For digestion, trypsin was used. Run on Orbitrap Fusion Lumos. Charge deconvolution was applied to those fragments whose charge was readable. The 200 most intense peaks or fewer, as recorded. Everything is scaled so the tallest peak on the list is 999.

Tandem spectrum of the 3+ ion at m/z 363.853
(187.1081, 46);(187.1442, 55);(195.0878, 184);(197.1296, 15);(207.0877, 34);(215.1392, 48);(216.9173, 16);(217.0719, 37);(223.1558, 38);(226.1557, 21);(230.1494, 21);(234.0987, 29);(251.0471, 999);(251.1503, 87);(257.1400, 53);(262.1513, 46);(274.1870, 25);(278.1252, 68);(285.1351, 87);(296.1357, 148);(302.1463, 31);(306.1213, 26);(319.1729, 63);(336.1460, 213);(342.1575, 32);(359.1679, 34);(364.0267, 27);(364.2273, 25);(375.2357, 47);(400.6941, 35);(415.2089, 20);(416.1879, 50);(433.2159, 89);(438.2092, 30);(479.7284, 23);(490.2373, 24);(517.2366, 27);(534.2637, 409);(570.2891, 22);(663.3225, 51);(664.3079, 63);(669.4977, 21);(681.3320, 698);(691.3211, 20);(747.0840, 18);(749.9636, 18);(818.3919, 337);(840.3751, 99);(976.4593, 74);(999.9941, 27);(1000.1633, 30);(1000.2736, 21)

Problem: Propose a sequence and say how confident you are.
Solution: LTGHFTNGSR, confident

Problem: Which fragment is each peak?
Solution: 262.1513 [y2], 319.1729 [y3], 433.2159 [y4], 534.2637 [y5], 681.3320 [y6], 818.3919 [y7], 438.2092 [y8²⁺], 976.4593 [y9], 215.1392 [b2], 302.1463 [y3-NH3], 415.2089 [y4-H2O], 416.1879 [y4-NH3], 517.2366 [y5-NH3], 663.3225 [y6-H2O], 664.3079 [y6-NH3], 400.6941 [y7-H2O²⁺], 479.7284 [y9-H2O²⁺], 197.1296 [b2-H2O], 187.1442 [a2], 195.0878 [internal-GH], 257.1400 [internal-HF-CO], 278.1252 [internal-TGH-H2O], 285.1351 [internal-HF], 296.1357 [internal-TGH], 342.1575 [internal-GHF]

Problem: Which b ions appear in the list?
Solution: b2.

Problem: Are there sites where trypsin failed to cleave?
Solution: There are none.